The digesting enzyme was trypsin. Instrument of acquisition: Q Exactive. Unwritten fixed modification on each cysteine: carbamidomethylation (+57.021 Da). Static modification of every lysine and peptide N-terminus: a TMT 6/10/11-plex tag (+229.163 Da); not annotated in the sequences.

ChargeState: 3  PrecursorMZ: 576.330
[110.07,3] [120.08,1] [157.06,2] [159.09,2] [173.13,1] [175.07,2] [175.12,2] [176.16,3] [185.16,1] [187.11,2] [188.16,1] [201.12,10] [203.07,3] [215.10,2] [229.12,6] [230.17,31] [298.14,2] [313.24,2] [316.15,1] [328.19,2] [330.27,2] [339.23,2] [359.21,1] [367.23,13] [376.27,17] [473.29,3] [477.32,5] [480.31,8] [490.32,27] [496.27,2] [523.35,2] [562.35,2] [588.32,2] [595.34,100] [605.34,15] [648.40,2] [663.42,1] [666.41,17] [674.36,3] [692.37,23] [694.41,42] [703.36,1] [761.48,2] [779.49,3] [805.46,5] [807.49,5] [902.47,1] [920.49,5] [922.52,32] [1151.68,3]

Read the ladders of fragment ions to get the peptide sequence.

For precursor m/z 576.330 and charge 3+: neutral mass 1725.968 Da.

y ions, from the C-terminus, starting at water plus a proton (19.018):
y1 376.27: +357.25 = K(+229.16)
y2 490.32: +114.05 = N
y3 605.34: +115.02 = D
y4 692.37: +87.03 = S
y5 805.46: +113.09 = L/I
y6 920.49: +115.03 = D
Intact peptide (MH+) less the final y ion: 806.49 = a stretch that the mass alone does not identify

Reading the b ions from the N-terminus, with a proton (1.007) as the start:
b1 367.23: +366.22 = H with the terminal +229.16
b2 480.31: +113.08 = L/I
b3 595.34: +115.03 = D
b4 694.41: +99.07 = V
b5 807.49: +113.08 = L/I
b6 922.52: +115.03 = D

The matched sequence, HLDVIDLSDNK, has a theoretical mass of 1725.967 Da. The mass differences alone cannot distinguish L from I.

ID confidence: 99%
Assigned peaks:
595.34: b3
694.41: b4
922.52: b6
230.17: tag ion
490.32: y2
692.37: y4
666.41: a4
376.27: y1
605.34: y3
367.23: b1
201.12: int LS
480.31: b2
229.12: int LD
920.49: y6
807.49: b5
805.46: y5
110.07: immonium H
203.07: int SD
473.29: y2-NH3
779.49: a5
674.36: y4-H2O
187.11: int DV-CO
588.32: y3-NH3
339.23: a1
175.07: int SD-CO
328.19: int LDV
298.14: int DLS-H2O
215.10: int DV
902.47: y6-H2O
173.13: int LS-CO
316.15: int DLS